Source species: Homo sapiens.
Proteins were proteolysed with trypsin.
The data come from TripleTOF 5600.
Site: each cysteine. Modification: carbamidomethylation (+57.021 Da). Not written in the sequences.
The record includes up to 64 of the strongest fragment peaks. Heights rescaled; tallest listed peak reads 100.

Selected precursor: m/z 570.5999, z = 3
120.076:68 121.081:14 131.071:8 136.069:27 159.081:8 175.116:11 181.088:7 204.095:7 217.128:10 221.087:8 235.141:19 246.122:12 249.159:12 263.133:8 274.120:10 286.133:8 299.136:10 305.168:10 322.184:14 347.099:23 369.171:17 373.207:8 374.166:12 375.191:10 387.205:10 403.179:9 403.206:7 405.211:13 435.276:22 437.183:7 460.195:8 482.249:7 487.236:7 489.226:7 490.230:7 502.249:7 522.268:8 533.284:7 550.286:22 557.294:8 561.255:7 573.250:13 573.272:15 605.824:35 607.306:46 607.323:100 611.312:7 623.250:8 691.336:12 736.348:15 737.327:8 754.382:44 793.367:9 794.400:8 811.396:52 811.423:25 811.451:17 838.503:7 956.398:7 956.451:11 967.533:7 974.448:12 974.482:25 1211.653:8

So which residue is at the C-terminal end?
R (arginine).

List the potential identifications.
ADCILYYGFGDIFR [high, 99%]

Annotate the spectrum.
- y1+, 175.116
- y2+, 322.184
- b3+, 347.099
- internal CIL, 387.205
- y3+, 435.276
- b4+, 460.195
- b5+, 573.272
- y5+, 607.323
- y6+, 754.382
- y7+, 811.423
- y8-H2O+, 956.451
- y8+, 974.482

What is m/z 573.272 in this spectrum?
The signal at m/z 573.272 is annotated b5+: the first 5 residues (ADCIL), charge 1+.

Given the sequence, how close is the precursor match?
m/z (calc) = 570.6046; error = -8.2 ppm.